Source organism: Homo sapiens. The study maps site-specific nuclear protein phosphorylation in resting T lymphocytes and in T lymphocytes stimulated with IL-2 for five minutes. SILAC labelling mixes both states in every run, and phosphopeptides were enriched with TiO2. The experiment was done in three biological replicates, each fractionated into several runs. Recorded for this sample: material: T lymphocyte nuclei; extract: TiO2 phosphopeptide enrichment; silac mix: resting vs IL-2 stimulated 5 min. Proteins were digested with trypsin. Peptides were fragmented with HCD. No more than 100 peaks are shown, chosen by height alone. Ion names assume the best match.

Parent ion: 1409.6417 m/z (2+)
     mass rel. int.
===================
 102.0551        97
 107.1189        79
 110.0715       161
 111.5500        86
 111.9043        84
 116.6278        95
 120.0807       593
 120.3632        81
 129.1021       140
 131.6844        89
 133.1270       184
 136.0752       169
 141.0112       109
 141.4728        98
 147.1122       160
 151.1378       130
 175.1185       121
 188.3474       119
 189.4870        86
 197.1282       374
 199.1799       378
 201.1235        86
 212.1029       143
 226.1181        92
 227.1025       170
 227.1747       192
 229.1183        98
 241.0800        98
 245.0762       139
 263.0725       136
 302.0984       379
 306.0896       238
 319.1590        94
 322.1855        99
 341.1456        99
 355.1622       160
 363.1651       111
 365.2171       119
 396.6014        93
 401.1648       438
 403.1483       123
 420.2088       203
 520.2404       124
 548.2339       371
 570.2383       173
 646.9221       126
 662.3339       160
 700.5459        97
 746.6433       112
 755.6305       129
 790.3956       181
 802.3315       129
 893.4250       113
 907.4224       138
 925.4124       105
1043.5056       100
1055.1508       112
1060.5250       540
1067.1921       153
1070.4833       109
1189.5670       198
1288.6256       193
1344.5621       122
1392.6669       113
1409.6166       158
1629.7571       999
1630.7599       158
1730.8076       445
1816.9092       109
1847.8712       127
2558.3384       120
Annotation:
147.1122 → y1
319.1590 → y3
420.2088 → y4
662.3339 → y6
790.3956 → y7
1060.5250 → y10
1189.5670 → y11
1288.6256 → y12
1730.8076 → y16
302.0984 → b3
401.1648 → b4
548.2339 → b5
129.1021 → y1-18
1043.5056 → y10-17
907.4224 → b8-18
1070.4833 → b9-18
520.2404 → a5
201.1235 → int. EV-28
227.1025 → int. PE
229.1183 → int. EV
245.0762 → int. ED
403.1483 → int. ETGD
570.2383 → int. PEDVE
102.0551 → Imm-E
120.0807 → Imm-F
136.0752 → Imm-Y
Shortlist:
1. N(deam)GEVFYLTYTPEDVEGNVQLETGDK (confidence 0.90)
Formula: C124H184N28O47 | Calculated mass: 2817.2869 Da | Explained intensity: 45% | Protein's organism: Homo sapiens | Neutral mass: 2817.269 Da